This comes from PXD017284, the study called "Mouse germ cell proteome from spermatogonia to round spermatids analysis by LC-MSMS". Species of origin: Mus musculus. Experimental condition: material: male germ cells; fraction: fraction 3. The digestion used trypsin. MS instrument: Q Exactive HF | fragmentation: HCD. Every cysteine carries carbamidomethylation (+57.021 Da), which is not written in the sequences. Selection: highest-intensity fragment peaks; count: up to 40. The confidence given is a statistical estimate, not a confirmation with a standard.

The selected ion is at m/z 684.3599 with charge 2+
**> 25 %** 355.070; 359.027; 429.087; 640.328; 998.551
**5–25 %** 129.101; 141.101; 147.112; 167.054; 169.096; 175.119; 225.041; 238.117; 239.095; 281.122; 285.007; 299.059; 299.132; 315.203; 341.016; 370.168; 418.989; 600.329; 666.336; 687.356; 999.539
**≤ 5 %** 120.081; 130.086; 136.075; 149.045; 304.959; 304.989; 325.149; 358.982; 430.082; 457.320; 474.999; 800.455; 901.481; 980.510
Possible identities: {"APSNPTLSPSTPAK": "high"}
PTMs: none
Molecular formula: C59H98N16O21
Bonds covered: 8 of 13
From protein: Myb-binding protein 1A (Mybbp1a, Q7TPV4)
Neutral mass: 1366.705 Da
Specificity: one end was not made by the enzyme
Fragment annotation:
129.10  y1-H2O
130.09  y1-NH3
141.10  a2
147.11  y1
169.10  b2
238.12  b3-H2O
281.12  internal PSN-H2O
299.13  internal PSN
315.20  y3
370.17  b4
600.33  y6
640.33  y13-NH3++
687.36  y7
800.46  y8
901.48  y9
998.55  y10